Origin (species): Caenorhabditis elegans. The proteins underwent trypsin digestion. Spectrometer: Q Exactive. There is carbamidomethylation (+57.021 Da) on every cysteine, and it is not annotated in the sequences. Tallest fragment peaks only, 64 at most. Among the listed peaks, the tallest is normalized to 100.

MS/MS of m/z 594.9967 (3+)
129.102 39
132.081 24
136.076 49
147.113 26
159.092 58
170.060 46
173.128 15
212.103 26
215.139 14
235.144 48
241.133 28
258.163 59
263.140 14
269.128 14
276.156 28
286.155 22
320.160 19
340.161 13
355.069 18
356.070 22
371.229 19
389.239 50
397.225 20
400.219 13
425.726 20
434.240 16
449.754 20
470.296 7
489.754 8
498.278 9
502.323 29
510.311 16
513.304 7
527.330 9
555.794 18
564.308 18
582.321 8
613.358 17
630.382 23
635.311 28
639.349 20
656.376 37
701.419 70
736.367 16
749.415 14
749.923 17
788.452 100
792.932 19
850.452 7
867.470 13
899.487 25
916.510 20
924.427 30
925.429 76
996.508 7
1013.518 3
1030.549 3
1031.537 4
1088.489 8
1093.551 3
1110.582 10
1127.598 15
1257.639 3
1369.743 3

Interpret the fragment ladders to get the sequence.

Precursor record: m/z 594.9967 | charge 3+ | neutral mass 1781.968 Da.

From the C-terminus, the y series, with water plus one proton (19.018) as its origin:
y1 147.113: +128.095 = K
y2 276.156: +129.043 = E
y3 389.239: +113.083 = L/I
y4 502.323: +113.084 = L/I
y5 630.382: +128.059 = Q
y6 701.419: +71.037 = A
y7 788.452: +87.033 = S
y8 916.510: +128.058 = Q
y9 1030.549: +114.039 = N
y10 1127.598: +97.049 = P
y12 1369.743: +242.145 = a gap (could be E + L/I, or K + N, in either order)
From the last y ion to the intact peptide (MH+): 413.23 = a stretch that the mass alone does not identify

The b ladder begins at 1.007 (a proton) and is read from the N-terminus:
b2 286.155: +285.148 = a gap (could be E + R, or V + W, in either order)
b4 527.330: +241.175 = a gap (could be K + L/I, in either order)
b5 656.376: +129.046 = E
b7 867.470: +211.094 = a gap (could be N + P, in either order)

Across the two ladders, b 286.155 to the complement of y 1369.743: 128.08 = K
Across the two ladders, b 527.330 to the complement of y 1369.743: 113.09 = L/I

The steps fix [285.148 Da]KLEPNQSAQLLEK, where a mass stands for residues that they leave open. Mass does not tell L from I, so L stands for either.

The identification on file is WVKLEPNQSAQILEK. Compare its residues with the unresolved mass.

WV weighs 285.148, for the gap of 285.148.
Whole peptide: calculated 1781.968 Da, measured 1781.968.

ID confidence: very strong
Fragment annotation:
mz,ion
129.102,y(1)-H2O
147.113,y(1)
159.092,immonium W
212.103,internal PN
258.163,a(2)
276.156,y(2)
286.155,b(2)
340.161,internal PNQ
371.229,y(3)-H2O
389.239,y(3)
397.225,b(3)-NH3
400.219,internal SAQI
425.726,b(7)-NH3++
434.240,b(7)++
449.754,y(8)-H2O++
470.296,internal VKLE
489.754,b(8)-NH3++
502.323,y(4)
510.311,b(4)-NH3
527.330,b(4)
555.794,y(10)-NH3++
564.308,y(10)++
613.358,y(5)-NH3
630.382,y(5)
639.349,b(5)-NH3
656.376,b(5)
701.419,y(6)
749.415,y(13)++
749.923,y(13)++ M+1
788.452,y(7)
850.452,b(7)-NH3
867.470,b(7)
899.487,y(8)-NH3
916.510,y(8)
1013.518,y(9)-NH3
1030.549,y(9)
1110.582,y(10)-NH3
1127.598,y(10)
1369.743,y(12)